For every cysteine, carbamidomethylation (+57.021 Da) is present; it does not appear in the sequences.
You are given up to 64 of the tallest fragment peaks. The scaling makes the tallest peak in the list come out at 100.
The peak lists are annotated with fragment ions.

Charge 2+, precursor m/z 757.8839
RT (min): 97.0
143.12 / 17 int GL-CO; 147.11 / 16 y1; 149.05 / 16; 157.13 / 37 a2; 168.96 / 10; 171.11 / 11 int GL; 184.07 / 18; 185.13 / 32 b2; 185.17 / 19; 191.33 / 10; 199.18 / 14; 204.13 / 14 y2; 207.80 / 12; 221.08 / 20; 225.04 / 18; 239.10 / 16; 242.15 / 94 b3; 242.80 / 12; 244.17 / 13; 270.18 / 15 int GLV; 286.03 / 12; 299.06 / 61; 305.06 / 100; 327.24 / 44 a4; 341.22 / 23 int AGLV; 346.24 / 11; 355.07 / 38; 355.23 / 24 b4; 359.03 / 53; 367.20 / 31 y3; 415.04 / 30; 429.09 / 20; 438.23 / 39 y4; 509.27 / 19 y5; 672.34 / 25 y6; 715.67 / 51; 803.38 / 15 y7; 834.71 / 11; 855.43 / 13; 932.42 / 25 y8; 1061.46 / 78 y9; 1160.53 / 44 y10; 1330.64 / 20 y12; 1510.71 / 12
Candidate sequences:
- LAGLVEEMYAAYGK, 99%
Modified residues: none
Molecular formula: C69H107N15O21S
Precursor mass error: +3.0 ppm
Matched intensity: 51%
Bonds covered: 12 of 13
Organism: Mus musculus
Residues whose order the peaks leave open: L1-A2

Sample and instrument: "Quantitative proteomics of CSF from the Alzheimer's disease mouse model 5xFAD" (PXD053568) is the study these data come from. Sample origin: Mus musculus. Sample details: material: cerebrospinal fluid. Digest: trypsin. The fragmentation method was HCD, and the measurements were made on Q Exactive HF.